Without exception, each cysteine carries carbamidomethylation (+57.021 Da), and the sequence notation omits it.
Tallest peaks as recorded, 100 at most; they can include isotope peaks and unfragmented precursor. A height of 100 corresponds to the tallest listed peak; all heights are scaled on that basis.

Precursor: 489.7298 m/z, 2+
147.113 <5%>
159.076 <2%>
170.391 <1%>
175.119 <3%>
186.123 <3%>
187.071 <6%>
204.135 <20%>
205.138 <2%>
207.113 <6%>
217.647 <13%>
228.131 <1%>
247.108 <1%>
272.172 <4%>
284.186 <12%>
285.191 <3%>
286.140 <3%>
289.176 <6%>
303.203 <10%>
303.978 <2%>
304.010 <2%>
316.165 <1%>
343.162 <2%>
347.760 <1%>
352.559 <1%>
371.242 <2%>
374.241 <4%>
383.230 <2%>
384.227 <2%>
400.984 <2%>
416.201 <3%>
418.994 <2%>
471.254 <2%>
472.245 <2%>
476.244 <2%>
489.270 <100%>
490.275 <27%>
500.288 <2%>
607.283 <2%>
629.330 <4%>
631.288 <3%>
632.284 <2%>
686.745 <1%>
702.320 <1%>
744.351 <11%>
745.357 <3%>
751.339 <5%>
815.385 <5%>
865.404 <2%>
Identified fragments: 175.12 -> y1, 272.17 -> y2, 371.24 -> y3, 500.29 -> y4, 629.33 -> y5, 744.35 -> y6, 815.39 -> y7, 207.11 -> a2, 745.36 -> y6 13C
Sequence: YADEEVPR 99%
Modifications: none | Monoisotopic mass: 977.4454 Da | Backbone bonds with an ion: 7 of 7 | From protein: Filamin-B isoform X1 (flnba, A0AC58GU10) | Residues: 1495-1502

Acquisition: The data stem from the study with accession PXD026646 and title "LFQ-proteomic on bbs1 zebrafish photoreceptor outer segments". Species of origin: Danio rerio. Peptides were produced with trypsin as the protease. Mass spectrometer Q Exactive HF, fragmentation HCD.